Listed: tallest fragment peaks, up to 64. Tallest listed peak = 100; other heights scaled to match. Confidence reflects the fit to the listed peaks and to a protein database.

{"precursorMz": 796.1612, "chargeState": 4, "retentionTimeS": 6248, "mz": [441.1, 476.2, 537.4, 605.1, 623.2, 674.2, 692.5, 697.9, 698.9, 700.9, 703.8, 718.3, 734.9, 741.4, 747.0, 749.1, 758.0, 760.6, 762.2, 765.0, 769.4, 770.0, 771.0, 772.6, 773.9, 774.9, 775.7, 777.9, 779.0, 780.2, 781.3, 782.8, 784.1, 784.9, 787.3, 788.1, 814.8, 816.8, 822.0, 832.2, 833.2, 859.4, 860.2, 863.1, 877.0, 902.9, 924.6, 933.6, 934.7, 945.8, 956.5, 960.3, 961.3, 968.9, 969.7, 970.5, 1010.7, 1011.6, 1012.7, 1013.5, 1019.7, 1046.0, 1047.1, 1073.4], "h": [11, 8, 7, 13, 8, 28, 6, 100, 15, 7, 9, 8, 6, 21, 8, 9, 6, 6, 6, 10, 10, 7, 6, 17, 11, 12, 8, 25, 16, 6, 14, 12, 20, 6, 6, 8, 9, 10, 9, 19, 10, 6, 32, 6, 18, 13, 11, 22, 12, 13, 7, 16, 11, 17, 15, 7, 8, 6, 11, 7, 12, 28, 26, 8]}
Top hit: (cam)-IQLLEEELDRAQEQLATALQNLEEAEK, 35%; IQLLEE(cam)ELDRAQEQLATALQNLEEAEK, 5%; IQLLE(cam)EELDRAQEQLATALQNLEEAEK, 5%; IQLLEEE(cam)LDRAQEQLATALQNLEEAEK, 5%
The fragments leave the site open.
Peak assignments (first sequence):
476.2: y4
605.1: y5
718.3: y6
832.2: y7
960.3: y8
1073.4: y9
537.4: y9++
877.0: b14++
933.6: b15++
968.9: b16++
1019.7: b17++
833.2: y7 13C
961.3: y8 13C

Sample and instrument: The peptides result from digestion with trypsin. Fragmentation | CID. Fragment tolerance: 0.5 m/z.